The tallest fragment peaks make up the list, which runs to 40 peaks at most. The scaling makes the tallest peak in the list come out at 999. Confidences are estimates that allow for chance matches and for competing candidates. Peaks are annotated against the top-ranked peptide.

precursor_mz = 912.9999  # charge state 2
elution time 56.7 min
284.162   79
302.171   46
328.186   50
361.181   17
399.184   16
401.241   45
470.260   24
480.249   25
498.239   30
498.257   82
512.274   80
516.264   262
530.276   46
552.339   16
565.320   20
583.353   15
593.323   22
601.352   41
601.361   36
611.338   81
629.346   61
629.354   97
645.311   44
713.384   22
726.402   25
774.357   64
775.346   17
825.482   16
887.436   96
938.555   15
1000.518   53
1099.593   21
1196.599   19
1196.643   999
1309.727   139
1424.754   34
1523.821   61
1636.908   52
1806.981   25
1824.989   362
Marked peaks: y3 +GER = 361.18, y4 +H = 498.24, y5 +F = 645.31, y6 +E = 774.36, y7 +L = 887.44, y8 +L = 1000.52, y9 +V = 1099.59, y10 +P = 1196.64, y11 +I = 1309.73, y12 +D = 1424.75, y13 +V = 1523.82, y14 +L = 1636.91, b3 +STL = 302.17, b4 +V = 401.24, b5 +D = 516.26, b6 +I = 629.35, b7 +P = 726.40, b8 +V = 825.48, b9 +L = 938.56, b3-H2O = 284.16, b5-H2O = 498.26, b6-H2O = 611.34, a6 = 601.35, p = 1824.99, LVD internal = 328.19, PVLLE internal = 552.34
Match: STLVDIPVLLEFHGER
Estimated probability: 99%
Modified residues: none
Theoretical neutral mass: 1823.9781 Da
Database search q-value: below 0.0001
Protein's organism: Chryseobacterium nematophagum
Observed mass: 1823.985 Da
Order not fixed by the main ion series: S1-T2, G14-R16

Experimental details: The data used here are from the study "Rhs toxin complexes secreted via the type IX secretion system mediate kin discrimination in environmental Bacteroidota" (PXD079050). Sample: Chryseobacterium nematophagum. Experimental condition: material: culture supernatant (secreted proteins); genotype: wild type; time: overnight culture; extract: TCA precipitation. Enzyme used for proteolysis: trypsin. The instrument was timsTOF HT.